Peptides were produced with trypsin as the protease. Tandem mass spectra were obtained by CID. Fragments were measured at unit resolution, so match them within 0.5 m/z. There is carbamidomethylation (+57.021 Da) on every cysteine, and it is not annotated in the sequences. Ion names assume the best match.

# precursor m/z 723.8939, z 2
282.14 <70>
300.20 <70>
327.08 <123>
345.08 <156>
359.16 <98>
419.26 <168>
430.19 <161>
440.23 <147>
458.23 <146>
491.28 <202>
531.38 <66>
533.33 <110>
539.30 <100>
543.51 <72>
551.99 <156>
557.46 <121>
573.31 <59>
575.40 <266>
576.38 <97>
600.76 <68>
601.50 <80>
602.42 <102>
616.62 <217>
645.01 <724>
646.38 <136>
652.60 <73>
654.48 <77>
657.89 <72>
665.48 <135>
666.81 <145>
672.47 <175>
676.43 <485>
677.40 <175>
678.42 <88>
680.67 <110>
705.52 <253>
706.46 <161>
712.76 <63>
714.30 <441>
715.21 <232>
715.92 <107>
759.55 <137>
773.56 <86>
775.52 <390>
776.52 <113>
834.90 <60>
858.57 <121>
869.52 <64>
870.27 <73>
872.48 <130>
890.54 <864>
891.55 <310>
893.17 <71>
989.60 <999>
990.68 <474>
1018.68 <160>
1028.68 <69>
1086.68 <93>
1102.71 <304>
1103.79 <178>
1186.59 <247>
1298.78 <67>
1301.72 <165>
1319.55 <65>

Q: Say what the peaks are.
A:
mz,ion
419.26,y4
575.40,y6
676.43,y7
775.52,y8
890.54,y9
989.60,y10
1102.71,y11
551.99,y11(2+)
616.62,y12(2+)
645.01,y13(2+)
680.67,y14(2+)
345.08,b4
458.23,b5
672.47,b7
872.48,b9
1028.68,b11
327.08,b4-18
440.23,b5-18
539.30,b6-18
654.48,b7-18
430.19,a5
557.46,b6 or y6-18
576.38,y6 isotope
677.40,y7 isotope
776.52,y8 isotope
891.55,y9 isotope
990.68,y10 isotope
1103.79,y11 isotope

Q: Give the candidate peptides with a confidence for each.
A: SAGEIVDVTGVSKGK 99%

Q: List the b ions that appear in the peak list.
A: b4, b5, b7, b9 and b11.

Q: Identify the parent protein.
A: Large ribosomal subunit protein uL3 (rplC, P42920), residues 103 to 117.